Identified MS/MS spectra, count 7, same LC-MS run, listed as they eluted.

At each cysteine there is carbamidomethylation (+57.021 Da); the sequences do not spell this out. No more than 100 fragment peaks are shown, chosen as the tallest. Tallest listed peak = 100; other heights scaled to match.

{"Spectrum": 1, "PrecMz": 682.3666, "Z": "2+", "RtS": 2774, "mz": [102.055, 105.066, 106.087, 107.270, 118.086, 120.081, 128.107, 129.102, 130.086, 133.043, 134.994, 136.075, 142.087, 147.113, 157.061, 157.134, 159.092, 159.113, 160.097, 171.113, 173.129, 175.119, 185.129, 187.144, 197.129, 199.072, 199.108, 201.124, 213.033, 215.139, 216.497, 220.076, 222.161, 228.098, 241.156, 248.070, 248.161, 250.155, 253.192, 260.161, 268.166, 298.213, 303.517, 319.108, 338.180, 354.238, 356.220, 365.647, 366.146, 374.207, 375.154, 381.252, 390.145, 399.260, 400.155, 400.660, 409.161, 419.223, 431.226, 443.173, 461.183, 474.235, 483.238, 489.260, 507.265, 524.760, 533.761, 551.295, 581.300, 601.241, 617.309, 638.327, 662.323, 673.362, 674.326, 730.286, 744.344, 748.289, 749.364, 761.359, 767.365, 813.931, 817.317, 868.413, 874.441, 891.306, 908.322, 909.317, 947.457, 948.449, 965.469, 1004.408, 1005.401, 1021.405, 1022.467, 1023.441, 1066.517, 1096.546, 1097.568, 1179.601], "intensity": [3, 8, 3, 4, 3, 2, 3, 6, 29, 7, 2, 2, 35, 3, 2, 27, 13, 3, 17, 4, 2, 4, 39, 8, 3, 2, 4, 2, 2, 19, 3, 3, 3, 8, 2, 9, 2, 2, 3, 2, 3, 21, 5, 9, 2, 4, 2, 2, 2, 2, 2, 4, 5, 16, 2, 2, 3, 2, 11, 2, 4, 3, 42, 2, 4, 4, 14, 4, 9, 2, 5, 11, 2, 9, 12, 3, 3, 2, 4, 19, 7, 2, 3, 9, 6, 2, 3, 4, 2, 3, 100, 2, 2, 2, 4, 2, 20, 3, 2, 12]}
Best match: AILTPTESGFTAR (confidence 99%)
Calculated mass: 1362.7143 Da; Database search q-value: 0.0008; Source protein: Pyruvate kinase (pyk, A0ABT6TGY2)
Ions assigned: y9 at 965.469, y9++ at 483.238, b2 at 185.129, a2 at 157.134, b3 at 298.213, y10 at 1066.517, int(LT) at 215.139, b4 at 399.260, y10++ at 533.761, y11 at 1179.601, y6 at 638.327, parent-H2O++ at 673.362, y11-H2O++ at 581.300, y8 at 868.413, int(LT-CO) at 187.144, y7 at 767.365, y5 at 551.295, int(TP) at 199.108, b4-H2O at 381.252, y10-H2O++ at 524.760, y7-H2O at 749.364, y1 at 175.119, int(TP-CO) at 171.113, y9-H2O++ at 474.235, imm E at 102.055, y9-NH3 at 948.449, int(LT-H2O) at 197.129, y9-H2O at 947.457, imm F at 120.081, int(TESG) at 375.154

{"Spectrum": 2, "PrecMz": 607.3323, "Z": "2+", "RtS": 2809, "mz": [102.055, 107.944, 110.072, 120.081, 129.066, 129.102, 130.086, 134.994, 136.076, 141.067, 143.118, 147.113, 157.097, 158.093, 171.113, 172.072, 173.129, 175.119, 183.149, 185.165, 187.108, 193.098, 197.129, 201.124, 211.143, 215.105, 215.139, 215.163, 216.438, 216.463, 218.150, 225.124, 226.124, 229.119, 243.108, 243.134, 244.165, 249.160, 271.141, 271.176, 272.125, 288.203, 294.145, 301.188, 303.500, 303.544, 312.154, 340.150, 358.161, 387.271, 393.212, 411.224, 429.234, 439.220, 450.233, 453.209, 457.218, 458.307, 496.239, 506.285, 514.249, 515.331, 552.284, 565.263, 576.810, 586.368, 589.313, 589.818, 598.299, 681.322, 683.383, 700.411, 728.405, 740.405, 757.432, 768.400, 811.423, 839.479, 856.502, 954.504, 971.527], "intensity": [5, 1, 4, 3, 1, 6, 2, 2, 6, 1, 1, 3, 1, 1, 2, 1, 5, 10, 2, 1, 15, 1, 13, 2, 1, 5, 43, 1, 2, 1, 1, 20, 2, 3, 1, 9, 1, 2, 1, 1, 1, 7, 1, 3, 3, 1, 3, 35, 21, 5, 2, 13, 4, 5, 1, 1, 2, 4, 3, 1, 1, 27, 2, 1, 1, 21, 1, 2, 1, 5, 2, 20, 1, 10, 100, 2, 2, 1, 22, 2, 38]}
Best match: ELDVGNAGAVLR (confidence 99%)
Calculated mass: 1212.6463 Da; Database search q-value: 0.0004
Ions assigned: y8 at 757.432, a2 at 215.139, y10 at 971.527, b3-H2O at 340.150, y5 at 515.331, y9 at 856.502, b3 at 358.161, y6 at 586.368, y7 at 700.411, b2-H2O at 225.124, int(DV-CO) at 187.108, y8-NH3 at 740.405, y1 at 175.119, b2 at 243.134, y2 at 288.203, int(VG-CO) at 129.102, y3 at 387.271, a1 at 102.055, b4-H2O at 439.220, b7-H2O at 681.322, int(DV) at 215.105, y4 at 458.307, int(LD) at 229.119, b5-H2O at 496.239, y7-NH3 at 683.383, b2-H2O iso1 at 226.124, y10-NH3 at 954.504, int(LD-CO) at 201.124, int(AV) at 171.113, y9-NH3 at 839.479, int(GNA) at 243.108, y2-NH3 at 271.176, int(AG) at 129.066, int(VG) at 157.097, int(VGN) at 271.141, int(AV-CO) at 143.118, b5 at 514.249, y1-NH3 at 158.093, int(DVG) at 272.125, int(GN) at 172.072

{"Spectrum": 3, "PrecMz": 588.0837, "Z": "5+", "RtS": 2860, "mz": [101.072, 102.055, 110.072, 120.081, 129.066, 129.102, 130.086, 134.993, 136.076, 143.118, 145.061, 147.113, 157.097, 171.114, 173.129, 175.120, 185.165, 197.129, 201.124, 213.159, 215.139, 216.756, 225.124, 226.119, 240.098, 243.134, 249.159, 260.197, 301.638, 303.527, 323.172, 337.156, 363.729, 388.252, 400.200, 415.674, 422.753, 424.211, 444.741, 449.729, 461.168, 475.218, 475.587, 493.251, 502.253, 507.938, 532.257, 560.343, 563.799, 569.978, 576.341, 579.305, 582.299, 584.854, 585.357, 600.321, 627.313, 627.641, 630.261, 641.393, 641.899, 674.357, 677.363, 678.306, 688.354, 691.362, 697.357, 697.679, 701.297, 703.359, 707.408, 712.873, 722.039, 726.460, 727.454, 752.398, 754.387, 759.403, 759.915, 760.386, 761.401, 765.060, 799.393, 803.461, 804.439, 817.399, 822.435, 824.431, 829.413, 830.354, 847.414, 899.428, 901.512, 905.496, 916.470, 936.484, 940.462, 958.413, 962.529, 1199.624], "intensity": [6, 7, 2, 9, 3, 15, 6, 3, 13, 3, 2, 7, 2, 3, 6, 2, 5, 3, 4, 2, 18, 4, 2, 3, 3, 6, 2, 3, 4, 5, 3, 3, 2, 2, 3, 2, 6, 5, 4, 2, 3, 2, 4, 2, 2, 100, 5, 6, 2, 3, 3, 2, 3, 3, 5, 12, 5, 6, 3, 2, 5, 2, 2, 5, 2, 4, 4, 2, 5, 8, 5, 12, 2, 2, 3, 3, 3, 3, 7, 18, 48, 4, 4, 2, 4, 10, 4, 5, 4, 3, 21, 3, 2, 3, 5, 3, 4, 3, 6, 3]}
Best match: TNHNYAEQVGDTVHVYTANDFGDLKK (confidence 90%)
Calculated mass: 2935.3737 Da; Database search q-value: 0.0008; Source protein: Uncharacterized protein (KB449_34340, A0ABT6TTC0)
Ions assigned: y1-H2O at 129.102, imm Y at 136.076, imm F at 120.081, imm E at 102.055, y1 at 147.113, y1-NH3 at 130.086, y5 at 560.343, imm Q at 101.072, b6 at 701.297, y17+++ at 627.313, y6 at 707.408, y17++ at 940.462, y7-H2O at 804.439, y7 at 822.435, b5 at 630.261, b7 at 830.354, y13++ at 754.387, b8 at 958.413, y8 at 936.484, imm H at 110.072, b7++ at 415.674
Apparently also in the isolation window: GFHFIGTGVSGGEEGALK (3+), giving y2 at 260.197, y7 at 703.359, y8 at 760.386, b8 at 817.399, y9 at 847.414, b9 at 916.470

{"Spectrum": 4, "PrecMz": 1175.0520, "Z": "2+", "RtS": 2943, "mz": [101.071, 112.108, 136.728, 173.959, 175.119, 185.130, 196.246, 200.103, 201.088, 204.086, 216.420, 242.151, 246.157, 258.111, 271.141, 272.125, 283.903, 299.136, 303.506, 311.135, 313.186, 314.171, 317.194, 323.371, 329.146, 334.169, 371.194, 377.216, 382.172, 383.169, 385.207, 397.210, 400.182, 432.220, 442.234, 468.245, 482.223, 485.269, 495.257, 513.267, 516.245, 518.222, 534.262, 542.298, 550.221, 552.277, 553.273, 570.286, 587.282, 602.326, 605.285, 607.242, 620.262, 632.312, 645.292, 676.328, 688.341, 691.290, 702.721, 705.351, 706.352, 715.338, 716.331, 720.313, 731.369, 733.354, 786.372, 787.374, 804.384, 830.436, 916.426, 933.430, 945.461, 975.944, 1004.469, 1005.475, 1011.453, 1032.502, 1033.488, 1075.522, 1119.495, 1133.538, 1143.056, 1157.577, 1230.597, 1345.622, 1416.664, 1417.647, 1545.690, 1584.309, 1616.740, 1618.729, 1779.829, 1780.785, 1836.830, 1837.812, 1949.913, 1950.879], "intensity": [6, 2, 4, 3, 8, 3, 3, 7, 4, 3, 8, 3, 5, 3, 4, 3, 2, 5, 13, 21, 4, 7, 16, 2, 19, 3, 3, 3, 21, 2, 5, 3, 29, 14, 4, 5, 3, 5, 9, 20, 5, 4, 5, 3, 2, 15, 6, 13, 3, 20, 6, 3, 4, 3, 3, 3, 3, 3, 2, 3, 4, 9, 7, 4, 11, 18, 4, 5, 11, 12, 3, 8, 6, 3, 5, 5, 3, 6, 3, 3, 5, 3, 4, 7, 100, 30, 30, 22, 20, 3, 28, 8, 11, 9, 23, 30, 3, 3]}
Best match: EAQALGYAEADPTSDVEGLDAAR (confidence 99%)
Calculated mass: 2348.0768 Da; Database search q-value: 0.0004; Source protein: Homoserine dehydrogenase (KB449_07850, A0ABT6TDU3)
Ions assigned: y12 at 1230.597, y14 at 1416.664, y13 at 1345.622, b4 at 400.182, y16 at 1616.740, y18 at 1836.830, b3-H2O at 311.135, b4-H2O at 382.172, y15 at 1545.690, b5 at 513.267, y6 at 602.326, b3 at 329.146, b7 at 733.354, y3 at 317.194, b6-H2O at 552.277, y4 at 432.220, b6 at 570.286, y8 at 830.436, y7 at 731.369, b8 at 804.384, b5-H2O at 495.257, b7-H2O at 715.338, b9 at 933.430, y1 at 175.119, b16 at 1618.729, int(AQ) at 200.103, b7-NH3 at 716.331, imm Q at 101.071, y10 at 1032.502, y9 at 945.461, a5 at 485.269, b11 at 1119.495, b10 iso1 at 1005.475, b10 at 1004.469, y2 at 246.157, int(AQA) at 271.141, b2 at 201.088, int(QAL) at 313.186, b8-H2O at 786.372, y19 at 1949.913, int(ALG) at 242.151, int(AEA) at 272.125, y11 at 1133.538, int(LDAA) at 371.194, int(AL) at 185.130, int(DAA) at 258.111

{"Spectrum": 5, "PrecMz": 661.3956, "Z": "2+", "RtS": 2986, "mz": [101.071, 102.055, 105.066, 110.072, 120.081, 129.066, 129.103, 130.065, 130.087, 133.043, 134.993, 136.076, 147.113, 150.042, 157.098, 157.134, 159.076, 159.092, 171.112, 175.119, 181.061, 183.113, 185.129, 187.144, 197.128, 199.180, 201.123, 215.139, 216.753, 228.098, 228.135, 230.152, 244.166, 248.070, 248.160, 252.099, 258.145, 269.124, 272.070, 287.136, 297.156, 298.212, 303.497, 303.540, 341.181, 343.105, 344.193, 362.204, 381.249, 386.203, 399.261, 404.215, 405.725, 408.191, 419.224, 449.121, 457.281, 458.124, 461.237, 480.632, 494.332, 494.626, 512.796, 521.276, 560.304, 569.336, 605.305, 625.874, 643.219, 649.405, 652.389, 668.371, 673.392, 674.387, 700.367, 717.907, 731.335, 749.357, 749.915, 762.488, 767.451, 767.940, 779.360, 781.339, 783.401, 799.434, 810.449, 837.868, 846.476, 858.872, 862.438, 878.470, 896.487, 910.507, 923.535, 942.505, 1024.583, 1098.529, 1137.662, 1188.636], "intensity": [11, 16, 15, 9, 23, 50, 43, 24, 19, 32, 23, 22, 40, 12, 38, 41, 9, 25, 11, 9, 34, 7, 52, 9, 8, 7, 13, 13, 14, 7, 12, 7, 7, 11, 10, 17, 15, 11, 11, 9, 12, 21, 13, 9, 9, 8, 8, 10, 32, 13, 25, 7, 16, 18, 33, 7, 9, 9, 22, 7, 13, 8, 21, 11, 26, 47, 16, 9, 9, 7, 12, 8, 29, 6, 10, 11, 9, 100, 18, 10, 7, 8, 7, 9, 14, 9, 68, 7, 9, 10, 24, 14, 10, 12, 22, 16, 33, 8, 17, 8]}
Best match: ALLTIHLVGGAEK (confidence 99%)
Calculated mass: 1320.7765 Da; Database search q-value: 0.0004
Ions assigned: y8 at 810.449, b2 at 185.129, y11++ at 569.336, y1-H2O at 129.103, a2 at 157.134, y1 at 147.113, y10 at 1024.583, b4-H2O at 381.249, y7 at 673.392, y6 at 560.304, b4 at 399.261, y9 at 923.535, y5 at 461.237, y10++ at 512.796, b3 at 298.212, y1-NH3 at 130.087, y11 at 1137.662, y8++ at 405.725, imm E at 102.055, y2-H2O at 258.145, y4-H2O at 386.203, b5-H2O at 494.332, parent-H2O++ at 652.389, b7 at 762.488, imm H at 110.072, y12++ at 625.874, b6 at 649.405, y4 at 404.215

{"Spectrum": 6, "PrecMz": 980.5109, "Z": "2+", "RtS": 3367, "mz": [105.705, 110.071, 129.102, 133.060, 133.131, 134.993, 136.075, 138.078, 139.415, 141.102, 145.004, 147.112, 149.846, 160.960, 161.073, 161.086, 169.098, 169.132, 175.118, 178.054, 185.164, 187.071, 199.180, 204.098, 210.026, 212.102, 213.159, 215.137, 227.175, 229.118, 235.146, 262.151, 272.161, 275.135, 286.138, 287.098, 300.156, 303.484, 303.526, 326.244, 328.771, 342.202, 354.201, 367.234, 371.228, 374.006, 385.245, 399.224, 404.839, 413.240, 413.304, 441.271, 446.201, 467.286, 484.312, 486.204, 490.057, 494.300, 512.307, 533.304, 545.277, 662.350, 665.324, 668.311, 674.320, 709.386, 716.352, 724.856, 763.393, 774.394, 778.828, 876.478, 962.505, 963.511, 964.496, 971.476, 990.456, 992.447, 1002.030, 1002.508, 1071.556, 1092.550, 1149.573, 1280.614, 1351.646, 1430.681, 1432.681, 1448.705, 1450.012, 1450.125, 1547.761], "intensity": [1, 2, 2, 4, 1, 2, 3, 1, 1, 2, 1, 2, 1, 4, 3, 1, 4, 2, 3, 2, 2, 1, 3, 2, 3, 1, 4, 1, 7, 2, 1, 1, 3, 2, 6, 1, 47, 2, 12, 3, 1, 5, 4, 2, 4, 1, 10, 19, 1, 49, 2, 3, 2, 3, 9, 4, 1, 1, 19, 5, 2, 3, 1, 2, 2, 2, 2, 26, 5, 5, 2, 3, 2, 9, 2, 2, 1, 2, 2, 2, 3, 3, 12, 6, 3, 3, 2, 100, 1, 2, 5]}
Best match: ADILVPAMGESITEGTISR (confidence 99%)
Calculated mass: 1958.9983 Da; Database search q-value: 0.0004; Source protein: Dihydrolipoyllysine-residue succinyltransferase component of 2-oxoglutarate dehydrogenase complex (odhB, A0ABT6TBZ3)
Ions assigned: y14 at 1448.705, b4 at 413.240, b3 at 300.156, y14++ at 724.856, b5 at 512.307, y11 at 1149.573, a4 at 385.245, a5 at 484.312, y9 at 963.511, int(IL) at 227.175, y12 at 1280.614, y7 at 763.393, y5 at 533.304, y15++ at 774.394, int(DIL) at 342.202, y15 at 1547.761, int(PAMGE) at 486.204, int(PA) at 169.098, int(LV) at 213.159, y14-H2O at 1430.681, y10 at 1092.550, a3 at 272.161, int(ILV) at 326.244, int(DILV) at 441.271, int(IL-CO) at 199.180, y6 at 662.350, y1 at 175.118, y13 at 1351.646, y8 at 876.478, int(LV-CO) at 185.164, int(DI) at 229.118, int(PA-CO) at 141.102, b2 at 187.071, b5-H2O at 494.300, y2 at 262.151

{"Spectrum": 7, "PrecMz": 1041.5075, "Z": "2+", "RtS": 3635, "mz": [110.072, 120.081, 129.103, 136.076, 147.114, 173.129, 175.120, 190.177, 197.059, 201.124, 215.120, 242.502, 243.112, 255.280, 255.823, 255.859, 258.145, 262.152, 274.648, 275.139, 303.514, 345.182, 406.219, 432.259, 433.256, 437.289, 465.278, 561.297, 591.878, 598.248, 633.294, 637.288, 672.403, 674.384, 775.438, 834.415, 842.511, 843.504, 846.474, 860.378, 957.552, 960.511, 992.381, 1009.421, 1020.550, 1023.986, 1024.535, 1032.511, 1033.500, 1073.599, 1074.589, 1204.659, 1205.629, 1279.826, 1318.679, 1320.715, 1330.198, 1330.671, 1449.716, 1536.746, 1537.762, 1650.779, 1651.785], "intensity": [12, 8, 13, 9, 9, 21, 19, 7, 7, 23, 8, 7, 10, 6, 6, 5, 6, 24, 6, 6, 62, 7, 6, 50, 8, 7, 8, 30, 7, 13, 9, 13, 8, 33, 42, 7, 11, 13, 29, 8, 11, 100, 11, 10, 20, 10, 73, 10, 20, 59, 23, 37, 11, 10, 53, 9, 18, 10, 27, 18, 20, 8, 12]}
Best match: SLGSSNSMNMINATLEGLSR (confidence 99%)
Calculated mass: 2080.9881 Da; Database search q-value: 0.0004; Source protein: Small ribosomal subunit protein uS5 (rpsE, A0ABT6TC60)
Ions assigned: y9 at 960.511, y10 at 1073.599, y12 at 1318.679, y4 at 432.259, y7 at 775.438, y11 at 1204.659, y6 at 674.384, y5 at 561.297, y8 at 846.474, y13 at 1449.716, y2 at 262.152, b2 at 201.124, a2 at 173.129, y14 iso1 at 1537.762, y1 at 175.120, y14 at 1536.746, b16 iso1 at 1651.785, b10-NH3 at 992.381, parent-H2O++ at 1032.511, b10 at 1009.421, b7 at 633.294, b16 at 1650.779, b4 at 345.182, b3 at 258.145

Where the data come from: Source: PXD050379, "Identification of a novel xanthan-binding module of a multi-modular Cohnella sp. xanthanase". The sample under study is from Cohnella sp. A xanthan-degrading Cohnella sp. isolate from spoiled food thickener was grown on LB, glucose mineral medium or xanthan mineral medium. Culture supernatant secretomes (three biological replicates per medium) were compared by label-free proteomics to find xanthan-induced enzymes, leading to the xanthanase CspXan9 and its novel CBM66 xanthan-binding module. Culture supernatants in LDS buffer, short NuPAGE run, in-gel trypsin digestion; nanoLC C18 110 min gradient on Q Exactive HF-X, positive DDA HCD; MaxQuant LFQ. Experimental condition: strain: 56 VKM B-36720; genome: JAZDQE000000000; material: culture supernatant (secretome); extract: in-gel tryptic digest. The sample was digested using trypsin. The method of fragmentation was HCD.